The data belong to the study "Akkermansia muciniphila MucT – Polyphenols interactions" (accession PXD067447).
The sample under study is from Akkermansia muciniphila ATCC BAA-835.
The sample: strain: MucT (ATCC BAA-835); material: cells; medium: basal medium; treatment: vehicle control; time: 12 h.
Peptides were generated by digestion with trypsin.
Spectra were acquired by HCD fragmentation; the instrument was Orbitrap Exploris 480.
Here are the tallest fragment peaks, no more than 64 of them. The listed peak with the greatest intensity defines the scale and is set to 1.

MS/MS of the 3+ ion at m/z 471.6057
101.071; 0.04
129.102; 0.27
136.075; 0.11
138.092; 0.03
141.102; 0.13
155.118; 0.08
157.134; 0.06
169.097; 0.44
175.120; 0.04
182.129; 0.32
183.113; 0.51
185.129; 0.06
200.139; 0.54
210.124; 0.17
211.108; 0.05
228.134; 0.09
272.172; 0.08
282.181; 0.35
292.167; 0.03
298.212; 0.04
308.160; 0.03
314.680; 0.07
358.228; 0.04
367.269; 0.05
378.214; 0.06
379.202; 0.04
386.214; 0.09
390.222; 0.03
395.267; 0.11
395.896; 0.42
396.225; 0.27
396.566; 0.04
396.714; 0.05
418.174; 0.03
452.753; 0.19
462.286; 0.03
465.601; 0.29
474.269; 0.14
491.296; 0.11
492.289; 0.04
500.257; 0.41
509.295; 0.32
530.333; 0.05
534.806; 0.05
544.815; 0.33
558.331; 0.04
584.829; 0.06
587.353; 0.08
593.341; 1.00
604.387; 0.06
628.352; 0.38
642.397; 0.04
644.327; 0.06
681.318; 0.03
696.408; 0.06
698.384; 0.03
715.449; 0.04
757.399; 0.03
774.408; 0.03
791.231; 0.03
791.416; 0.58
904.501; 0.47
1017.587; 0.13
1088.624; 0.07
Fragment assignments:
175.120 y(1) +R
272.172 y(2) +P
386.214 y(3) +N
500.257 y(4) +N
628.352 y(5) +K
314.680 y(5)++
791.416 y(6) +Y
904.501 y(7) +L
452.753 y(7)++
1017.587 y(8) +I
509.295 y(8)++
1088.624 y(9) +A
544.815 y(9)++
593.341 y(10)++ +P
395.896 y(10)+++
228.134 b(2) +QV
396.225 b(4) +PA
584.829 y(10)-NH3++
210.124 b(2)-H2O
211.108 b(2)-NH3
308.160 b(3)-NH3
378.214 b(4)-H2O
379.202 b(4)-NH3
491.296 b(5)-H2O
604.387 b(6)-H2O
101.071 a(1)
200.139 a(2)
465.601 precursor-H2O+++
141.102 internal PA-CO
157.134 internal AI-CO
169.097 internal PA
185.129 internal AI
282.181 internal PAI
292.167 internal YK
298.212 internal AIL
395.267 internal PAIL
558.331 internal PAILY
136.075 imm(Y)
Peptide call: QVPAILYKNNPR (99%)
Formula: C64H105N19O17 | Calculated monoisotopic mass: 1411.7936 Da | Mass error: +1.2 ppm | Intensity explained: 78% | Protein: Peptidase M16 domain protein (Amuc_0576, B2UPD6) | Position in protein: 638-649 | Organism: Akkermansia muciniphila